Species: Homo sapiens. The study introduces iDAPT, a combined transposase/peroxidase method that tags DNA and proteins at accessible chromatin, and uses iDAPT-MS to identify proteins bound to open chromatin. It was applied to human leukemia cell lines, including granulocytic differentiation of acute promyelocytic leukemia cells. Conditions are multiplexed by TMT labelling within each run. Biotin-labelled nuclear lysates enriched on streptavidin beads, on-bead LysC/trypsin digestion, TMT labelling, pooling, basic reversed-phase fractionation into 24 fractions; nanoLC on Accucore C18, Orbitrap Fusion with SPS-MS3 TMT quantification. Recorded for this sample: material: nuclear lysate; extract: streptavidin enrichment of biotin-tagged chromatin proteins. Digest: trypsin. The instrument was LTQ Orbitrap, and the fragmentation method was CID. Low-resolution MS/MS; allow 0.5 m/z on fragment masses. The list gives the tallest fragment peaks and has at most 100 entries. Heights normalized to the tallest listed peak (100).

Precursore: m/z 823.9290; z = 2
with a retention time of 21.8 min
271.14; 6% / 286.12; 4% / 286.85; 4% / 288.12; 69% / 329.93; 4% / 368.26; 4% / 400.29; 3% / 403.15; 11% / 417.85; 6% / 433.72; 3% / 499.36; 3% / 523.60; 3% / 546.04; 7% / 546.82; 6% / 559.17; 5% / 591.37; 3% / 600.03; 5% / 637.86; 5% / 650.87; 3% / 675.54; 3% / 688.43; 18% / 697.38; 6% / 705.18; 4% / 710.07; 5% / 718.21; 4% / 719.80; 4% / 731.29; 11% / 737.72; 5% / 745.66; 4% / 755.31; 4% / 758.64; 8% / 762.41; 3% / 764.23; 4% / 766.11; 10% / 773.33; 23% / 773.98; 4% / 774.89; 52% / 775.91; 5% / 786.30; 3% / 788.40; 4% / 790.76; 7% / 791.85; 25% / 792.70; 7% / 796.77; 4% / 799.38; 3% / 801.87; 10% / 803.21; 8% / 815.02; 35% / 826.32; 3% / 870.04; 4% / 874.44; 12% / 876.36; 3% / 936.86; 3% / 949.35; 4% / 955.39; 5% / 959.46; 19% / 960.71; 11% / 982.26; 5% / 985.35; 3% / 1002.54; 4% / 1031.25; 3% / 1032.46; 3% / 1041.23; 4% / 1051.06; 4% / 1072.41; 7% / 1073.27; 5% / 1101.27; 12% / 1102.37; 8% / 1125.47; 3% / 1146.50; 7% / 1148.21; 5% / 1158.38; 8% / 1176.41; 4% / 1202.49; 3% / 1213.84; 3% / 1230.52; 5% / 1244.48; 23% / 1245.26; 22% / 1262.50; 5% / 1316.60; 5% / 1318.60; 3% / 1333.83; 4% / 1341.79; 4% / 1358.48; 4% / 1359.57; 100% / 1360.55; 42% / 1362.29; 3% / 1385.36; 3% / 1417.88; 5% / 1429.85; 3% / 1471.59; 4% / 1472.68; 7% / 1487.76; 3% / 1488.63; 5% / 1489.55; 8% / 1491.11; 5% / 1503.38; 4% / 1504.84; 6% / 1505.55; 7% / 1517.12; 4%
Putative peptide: [+229.1629]-TSQVQGELGDDLR
Certainty: 0.99
Modifications: a TMT 6/10/11-plex tag on the N-terminus
Formula: C65[13C]4H116N19[15N]O26
Explained intensity: 47%
Backbone bonds with an ion: 9 of 12
Protein match: Unconventional myosin-XVIIIb (MYO18B, Q8IUG5)
Neutral mass: 1645.843 Da
Order not shown by the fragments: S2-Q3, G6-E7, G9-D10
Fragment assignments:
ion	m/z
b11	1359.57
y2	288.12
b11 13C	1360.55
parent-H2O++	815.02
b5	773.33
b10	1244.48
b7	959.46
y6	688.43
y10	1101.27
y8	874.44
y3	403.15
y10 13C	1102.37
b8	1072.41
b12	1472.68
y2-NH3	271.14
b8 13C	1073.27
y12	1316.60
b5-H2O	755.31
y9	1002.54
y7-H2O	799.38
y9-NH3	985.35